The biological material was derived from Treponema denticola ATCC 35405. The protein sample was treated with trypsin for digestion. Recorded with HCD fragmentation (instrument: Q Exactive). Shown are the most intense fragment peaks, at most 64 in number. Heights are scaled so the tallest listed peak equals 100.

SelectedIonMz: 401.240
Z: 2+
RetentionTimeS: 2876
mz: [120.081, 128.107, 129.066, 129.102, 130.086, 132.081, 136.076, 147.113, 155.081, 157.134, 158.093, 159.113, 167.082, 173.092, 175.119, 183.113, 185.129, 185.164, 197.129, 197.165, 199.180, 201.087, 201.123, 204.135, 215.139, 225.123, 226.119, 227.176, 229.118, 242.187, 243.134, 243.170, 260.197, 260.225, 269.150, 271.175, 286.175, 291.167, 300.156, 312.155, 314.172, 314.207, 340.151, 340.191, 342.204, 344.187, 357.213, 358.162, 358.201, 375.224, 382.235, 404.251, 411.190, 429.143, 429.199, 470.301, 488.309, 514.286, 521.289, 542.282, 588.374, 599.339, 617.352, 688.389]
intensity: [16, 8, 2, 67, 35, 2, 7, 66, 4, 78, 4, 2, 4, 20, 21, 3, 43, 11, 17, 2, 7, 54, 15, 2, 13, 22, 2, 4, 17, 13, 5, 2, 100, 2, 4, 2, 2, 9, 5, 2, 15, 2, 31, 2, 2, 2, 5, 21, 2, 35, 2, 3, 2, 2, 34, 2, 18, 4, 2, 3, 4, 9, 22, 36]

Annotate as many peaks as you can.
- y1-H2O, 129.102
- y1-NH3, 130.086
- y1, 147.113
- a2, 157.134
- int(AE-CO), 173.092
- b2, 185.129
- int(AE), 201.087
- int(ID-CO), 201.123
- int(EI-CO), 215.139
- int(EI-H2O), 225.123
- int(ID), 229.118
- y2-H2O, 242.187
- int(EI), 243.134
- y2-NH3, 243.170
- y2, 260.197
- a3, 286.175
- b3, 314.172
- int(EID-H2O), 340.151
- int(IDL), 342.204
- y3-H2O, 357.213
- int(EID), 358.162
- y3-NH3, 358.201
- y3, 375.224
- int(AEID), 429.199
- y4-H2O, 470.301
- y4, 488.309
- a5, 514.286
- b5, 542.282
- y5-H2O, 599.339
- y5, 617.352
- y6, 688.389

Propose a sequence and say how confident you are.
LAEIDLK
Assignment confidence: 0.98

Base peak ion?
That peak, m/z 260.197, is y2: the last 2 residues (LK), charge 1+.

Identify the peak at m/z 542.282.
Peak m/z 542.282 -> b5: the first 5 residues (LAEID), charge 1+.